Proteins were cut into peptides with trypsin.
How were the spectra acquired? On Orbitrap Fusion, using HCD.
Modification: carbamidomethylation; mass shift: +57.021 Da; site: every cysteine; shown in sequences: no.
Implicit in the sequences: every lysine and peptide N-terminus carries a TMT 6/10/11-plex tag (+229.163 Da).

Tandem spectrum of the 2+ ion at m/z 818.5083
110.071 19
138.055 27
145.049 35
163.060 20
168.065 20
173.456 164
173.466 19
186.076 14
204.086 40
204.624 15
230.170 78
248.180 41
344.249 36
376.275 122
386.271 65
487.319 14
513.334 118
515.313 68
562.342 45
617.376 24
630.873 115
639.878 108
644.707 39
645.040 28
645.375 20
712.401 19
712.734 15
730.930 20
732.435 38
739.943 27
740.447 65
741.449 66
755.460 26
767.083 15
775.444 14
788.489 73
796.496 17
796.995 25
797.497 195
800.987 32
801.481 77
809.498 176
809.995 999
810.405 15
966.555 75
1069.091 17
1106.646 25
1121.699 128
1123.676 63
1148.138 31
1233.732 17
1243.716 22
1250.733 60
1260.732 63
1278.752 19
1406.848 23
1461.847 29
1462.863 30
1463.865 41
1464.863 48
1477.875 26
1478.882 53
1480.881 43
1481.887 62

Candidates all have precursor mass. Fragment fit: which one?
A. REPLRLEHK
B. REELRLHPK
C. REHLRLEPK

Chosen: A (REPLRLEHK). Matched b and y ions by option: 11 for A, 7 for B and 7 for C.

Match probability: 95%
Peak annotations: 810.00 -> parent-NH3^2, 809.50 -> parent-H2O^2, 1121.70 -> y7, 376.28 -> y1, 513.33 -> y2, 630.87 -> b8^2, 230.17 -> intact tag, 515.31 -> b2, 386.27 -> b1, 1123.68 -> b7, 1260.73 -> b8, 1250.73 -> y8, 562.34 -> b7^2, 755.46 -> y4, 1106.65 -> b7-NH3, 1243.72 -> b8-NH3, 110.07 -> Imm-H, 487.32 -> a2